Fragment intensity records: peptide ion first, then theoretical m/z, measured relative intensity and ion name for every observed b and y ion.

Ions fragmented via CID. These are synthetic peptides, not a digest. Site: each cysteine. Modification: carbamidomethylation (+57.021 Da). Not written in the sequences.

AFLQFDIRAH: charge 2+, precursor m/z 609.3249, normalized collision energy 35
219.113	150	b2
227.114	230	y2
332.197	130	b3
379.701	20	y6^2
383.215	999	y3
443.730	140	y7^2
460.255	140	b4
496.299	779	y4
500.272	869	y8^2
531.790	110	b9^2
573.806	230	y9^2
722.351	150	b6
758.394	859	y6
835.435	160	b7
886.453	430	y7
991.536	150	b8
999.537	150	y8
1062.573	360	b9

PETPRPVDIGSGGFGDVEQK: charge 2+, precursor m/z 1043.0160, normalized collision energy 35
328.150	10	b3
404.214	40	y3
503.282	280	y4
512.241	10	y10^2
581.304	90	b5
618.309	30	y5
675.331	70	y6
678.357	20	b6
705.854	30	b14^2
734.365	20	b15^2
777.425	70	b7
791.878	60	b16^2
822.399	50	y7
830.918	10	y16^2
841.413	50	b17^2
879.421	290	y8
892.452	999	b8
905.934	60	b18^2
929.968	739	y18^2
936.442	140	y9
969.963	260	b19^2
994.490	50	y19^2
1005.536	180	b9
1023.474	70	y10
1062.558	50	b10
1080.496	170	y11
1149.590	30	b11
1193.580	739	y12
1206.611	70	b12
1263.633	80	b13
1308.607	80	y13
1410.701	90	b14
1467.723	30	b15
1504.728	80	y15
1582.750	430	b16
1681.818	110	b17
1757.882	10	y17
1810.861	180	b18

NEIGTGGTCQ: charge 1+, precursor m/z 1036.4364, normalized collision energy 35
307.107	40	y2
357.177	20	b3
408.155	30	y3
465.176	60	y4
515.246	20	b5
522.198	190	y5
623.245	170	y6
629.289	120	b7
680.267	999	y7
730.337	90	b8
793.351	599	y8
890.367	140	b9
922.393	50	y9

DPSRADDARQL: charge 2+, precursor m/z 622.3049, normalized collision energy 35
487.299	220	y4
492.728	10	b9^2
516.265	30	y9^2
527.257	30	b5
556.758	40	b10^2
564.791	999	y10^2
602.326	40	y5
642.284	130	b6
757.311	120	b7

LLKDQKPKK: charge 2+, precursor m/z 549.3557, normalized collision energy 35
227.175	162	b2
275.208	27	y2
355.270	54	b3
372.261	189	y3
436.272	162	y7^2
470.297	999	b4
476.303	648	b8^2
492.814	297	y8^2
500.355	459	y4
598.356	81	b5
628.414	459	y5
726.451	324	b6
743.441	297	y6
871.536	432	y7
951.599	243	b8

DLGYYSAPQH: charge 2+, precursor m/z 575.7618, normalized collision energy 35
229.118	130	b2
286.140	190	b3
381.188	390	y3
433.196	20	y7^2
449.203	320	b4
452.225	240	y4
461.706	90	y8^2
518.248	80	y9^2
539.257	500	y5
612.266	280	b5
699.298	150	b6
702.321	999	y6
770.336	260	b7
865.384	110	y7
922.405	430	y8
995.447	20	b9

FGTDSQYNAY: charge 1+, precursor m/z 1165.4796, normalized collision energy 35
421.172	60	b4
508.204	40	b5
530.225	40	y4
636.262	140	b6
658.283	50	y5
745.315	90	y6
799.326	310	b7
860.342	110	y7
913.369	250	b8
961.390	30	y8
984.406	999	b9
1018.411	10	y9

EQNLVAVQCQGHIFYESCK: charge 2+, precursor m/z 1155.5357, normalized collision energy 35
394.175	120	y3
485.235	40	b4
523.218	100	y4
584.304	40	b5
655.341	70	b6
686.281	240	y5
714.805	20	y11^2
754.409	60	b7
778.835	20	y12^2
812.899	10	b14^2
828.369	40	y13^2
833.350	619	y6
863.887	190	y14^2
882.468	50	b8
894.430	30	b15^2
913.422	120	y15^2
946.434	260	y7
958.952	30	b16^2
969.964	160	y16^2
1026.985	300	y17^2
1042.499	50	b9
1082.483	110	b18^2
1083.493	200	y8
1091.014	140	y18^2
1140.514	370	y9
1227.579	20	b11
1268.573	110	y10
1364.638	190	b12
1428.604	539	y11
1477.722	360	b13
1556.662	819	y12
1624.790	250	b14
1655.730	549	y13
1726.768	999	y14
1787.853	130	b15
1825.836	150	y15
1916.896	210	b16